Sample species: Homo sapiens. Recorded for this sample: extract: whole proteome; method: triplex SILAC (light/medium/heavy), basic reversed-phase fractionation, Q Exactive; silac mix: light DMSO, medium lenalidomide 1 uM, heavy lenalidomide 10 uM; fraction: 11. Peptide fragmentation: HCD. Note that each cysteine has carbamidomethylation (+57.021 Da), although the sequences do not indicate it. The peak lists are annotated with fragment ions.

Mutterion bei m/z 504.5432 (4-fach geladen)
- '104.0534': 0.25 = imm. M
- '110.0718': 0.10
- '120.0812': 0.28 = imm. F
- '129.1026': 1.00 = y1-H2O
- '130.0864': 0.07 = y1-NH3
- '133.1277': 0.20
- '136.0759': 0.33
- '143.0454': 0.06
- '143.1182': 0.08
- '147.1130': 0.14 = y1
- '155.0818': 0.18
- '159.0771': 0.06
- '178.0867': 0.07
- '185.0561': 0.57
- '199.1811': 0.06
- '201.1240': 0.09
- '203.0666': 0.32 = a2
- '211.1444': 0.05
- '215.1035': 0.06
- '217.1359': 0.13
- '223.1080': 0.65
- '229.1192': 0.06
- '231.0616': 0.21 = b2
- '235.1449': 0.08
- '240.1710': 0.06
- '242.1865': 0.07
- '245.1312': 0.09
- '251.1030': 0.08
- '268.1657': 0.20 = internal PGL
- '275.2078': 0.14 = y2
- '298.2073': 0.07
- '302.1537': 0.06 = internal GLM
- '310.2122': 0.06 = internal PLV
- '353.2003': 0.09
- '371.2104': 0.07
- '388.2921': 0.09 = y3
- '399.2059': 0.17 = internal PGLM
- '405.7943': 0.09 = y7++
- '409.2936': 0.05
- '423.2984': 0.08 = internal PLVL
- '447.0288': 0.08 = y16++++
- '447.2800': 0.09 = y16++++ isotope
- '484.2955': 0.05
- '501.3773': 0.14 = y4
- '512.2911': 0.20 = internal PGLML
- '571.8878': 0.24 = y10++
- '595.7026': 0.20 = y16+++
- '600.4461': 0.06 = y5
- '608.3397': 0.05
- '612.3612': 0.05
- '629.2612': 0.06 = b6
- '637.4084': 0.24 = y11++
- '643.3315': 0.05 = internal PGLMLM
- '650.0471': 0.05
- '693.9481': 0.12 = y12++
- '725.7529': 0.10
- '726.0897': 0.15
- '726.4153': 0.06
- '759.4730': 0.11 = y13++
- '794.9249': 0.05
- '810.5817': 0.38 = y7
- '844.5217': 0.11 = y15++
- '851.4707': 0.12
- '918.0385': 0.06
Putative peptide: DDPGLMLMGFKPLVLLKK (prob. 99%)
Monoisotopic mass: 2014.1359 Da
Error: +3.9 ppm
Share of listed intensity explained: 56%
Bonds covered: 12 of 17
Protein match: X-ray repair cross-complementing protein 6 (XRCC6, P12956)
Residues: 341-358
Observed mass: 2014.144 Da